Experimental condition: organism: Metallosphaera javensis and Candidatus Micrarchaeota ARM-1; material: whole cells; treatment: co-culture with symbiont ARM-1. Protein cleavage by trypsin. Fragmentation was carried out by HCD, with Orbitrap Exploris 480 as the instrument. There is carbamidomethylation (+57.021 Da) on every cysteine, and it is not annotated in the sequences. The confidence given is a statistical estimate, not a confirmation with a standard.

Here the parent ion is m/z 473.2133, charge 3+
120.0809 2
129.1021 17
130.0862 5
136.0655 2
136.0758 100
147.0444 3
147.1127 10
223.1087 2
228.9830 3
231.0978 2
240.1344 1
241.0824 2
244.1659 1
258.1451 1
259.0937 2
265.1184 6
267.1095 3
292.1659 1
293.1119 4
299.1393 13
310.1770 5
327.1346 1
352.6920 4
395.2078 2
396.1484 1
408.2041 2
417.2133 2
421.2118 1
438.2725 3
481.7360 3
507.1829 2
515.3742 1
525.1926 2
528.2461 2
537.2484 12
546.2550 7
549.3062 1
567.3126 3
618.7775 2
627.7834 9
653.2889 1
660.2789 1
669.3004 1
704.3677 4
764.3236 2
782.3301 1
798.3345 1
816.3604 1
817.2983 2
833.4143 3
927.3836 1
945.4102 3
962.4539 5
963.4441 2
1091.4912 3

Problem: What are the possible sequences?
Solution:
1. YYEEEHEKYK - 0.99

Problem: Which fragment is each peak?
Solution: 129.1021 y1-H2O | 130.0862 y1-NH3 | 136.0758 immonium Y | 147.1127 y1 | 231.0978 int. EE-CO | 240.1344 int. EK-H2O | 241.0824 int. EE-H2O | 258.1451 int. EK | 259.0937 int. EE | 265.1184 int. YE-CO | 267.1095 int. EH | 292.1659 y2-H2O | 293.1119 int. YE | 299.1393 a2 | 310.1770 y2 | 327.1346 b2 | 352.6920 y5^2+ | 396.1484 int. EEH | 408.2041 y6-H2O^2+ | 417.2133 y6^2+ | 421.2118 int. EKY | 438.2725 y3 | 481.7360 y7^2+ | 525.1926 int. EEEH | 537.2484 y8-H2O^2+ | 546.2550 y8^2+ | 549.3062 y4-H2O | 567.3126 y4 | 618.7775 y9-H2O^2+ | 627.7834 y9^2+ | 704.3677 y5 | 833.4143 y6 | 962.4539 y7 | 1091.4912 y8

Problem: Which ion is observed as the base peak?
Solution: m/z 136.0758 = immonium Y; the immonium ion of tyrosine.

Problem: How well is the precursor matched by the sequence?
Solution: m/z (calc) = 473.2139; error = -1.2 ppm.

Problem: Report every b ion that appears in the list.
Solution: b2.

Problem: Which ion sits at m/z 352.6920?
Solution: At m/z 352.6920 the ion is y5^2+, which denotes the last 5 residues (HEKYK), charge 2+.